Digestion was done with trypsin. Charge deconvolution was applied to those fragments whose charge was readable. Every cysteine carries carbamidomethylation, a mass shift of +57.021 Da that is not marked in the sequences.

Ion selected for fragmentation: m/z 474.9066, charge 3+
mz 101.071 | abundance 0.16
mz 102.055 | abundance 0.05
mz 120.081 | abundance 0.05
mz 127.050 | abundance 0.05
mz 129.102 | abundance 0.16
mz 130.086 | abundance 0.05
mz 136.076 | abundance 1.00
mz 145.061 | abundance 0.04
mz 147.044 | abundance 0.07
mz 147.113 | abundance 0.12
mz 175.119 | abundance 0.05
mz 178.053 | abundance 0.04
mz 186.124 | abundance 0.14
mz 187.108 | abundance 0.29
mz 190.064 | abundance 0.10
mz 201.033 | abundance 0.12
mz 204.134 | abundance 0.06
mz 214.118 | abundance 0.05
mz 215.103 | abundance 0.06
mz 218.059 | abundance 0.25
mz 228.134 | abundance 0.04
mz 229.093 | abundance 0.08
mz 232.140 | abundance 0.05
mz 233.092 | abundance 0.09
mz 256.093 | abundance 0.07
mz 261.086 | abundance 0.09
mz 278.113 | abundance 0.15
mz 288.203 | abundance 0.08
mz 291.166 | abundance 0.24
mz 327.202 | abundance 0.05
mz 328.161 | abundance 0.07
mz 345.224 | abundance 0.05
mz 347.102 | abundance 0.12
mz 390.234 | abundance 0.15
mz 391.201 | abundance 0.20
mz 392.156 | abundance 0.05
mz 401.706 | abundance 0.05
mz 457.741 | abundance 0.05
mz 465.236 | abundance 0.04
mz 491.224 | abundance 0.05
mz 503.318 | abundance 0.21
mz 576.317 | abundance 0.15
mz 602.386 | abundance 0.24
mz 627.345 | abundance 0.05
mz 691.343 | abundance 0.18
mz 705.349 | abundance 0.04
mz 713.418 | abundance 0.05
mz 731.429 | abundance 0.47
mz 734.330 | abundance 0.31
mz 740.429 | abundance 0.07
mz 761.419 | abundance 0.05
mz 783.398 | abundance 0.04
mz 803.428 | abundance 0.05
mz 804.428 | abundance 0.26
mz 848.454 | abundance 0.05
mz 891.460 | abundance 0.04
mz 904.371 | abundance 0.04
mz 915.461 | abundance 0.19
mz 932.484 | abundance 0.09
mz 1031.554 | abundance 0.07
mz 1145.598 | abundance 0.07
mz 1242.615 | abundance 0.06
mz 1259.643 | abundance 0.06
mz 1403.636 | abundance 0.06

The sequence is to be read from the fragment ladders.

With a charge of 3+, the precursor at m/z 474.9066 amounts to 1421.698 Da as a neutral molecule.

We read the y series from the C-terminus, starting from water plus a proton (19.018):
y1 147.113: +128.095 = K
y3 391.201: +244.088 = a gap, perhaps D + E, or M(+15.99) + P
y5 576.317: +185.116 = a gap, perhaps G + K
y6 691.343: +115.026 = D
y7 804.428: +113.085 = L/I
y8 932.484: +128.056 = Q
y9 1031.554: +99.070 = V
y10 1145.598: +114.044 = N
y11 1259.643: +114.045 = N
From the end of the y ladder to the whole peptide (MH+): 163.06 = Y

b ladder, read from the N-terminal end, beginning with a proton (1.007):
b2 278.113: +277.106 = a gap, perhaps N + Y
b3 392.156: +114.043 = N
b4 491.224: +99.068 = V

Combined: YNNVQLD<185.116><244.088>K. These steps give only the mass of each gap. L = Leu or Ile.

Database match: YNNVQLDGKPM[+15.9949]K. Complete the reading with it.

185.116: GK, 185.116 by calculation
244.088: PM[+15.9949], 244.088 by calculation
The whole peptide comes to 1421.697 Da, against 1421.698 measured.

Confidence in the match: 99%
Peak identities: immonium Q 101.071, y1-18 129.102, y1-17 130.086, immonium Y 136.076, y1 147.113, b2-17 261.086, b2 278.113, y3-64 327.202, int. NNV 328.161, y3 391.201, b3 392.156, y8-18(2+) 457.741, b4 491.224, y5 576.317, y6-64 627.345, y6 691.343, y7-64 740.429, y7 804.428, y8-17 915.461, y8 932.484, y9 1031.554, y10 1145.598, y11-17 1242.615, y11 1259.643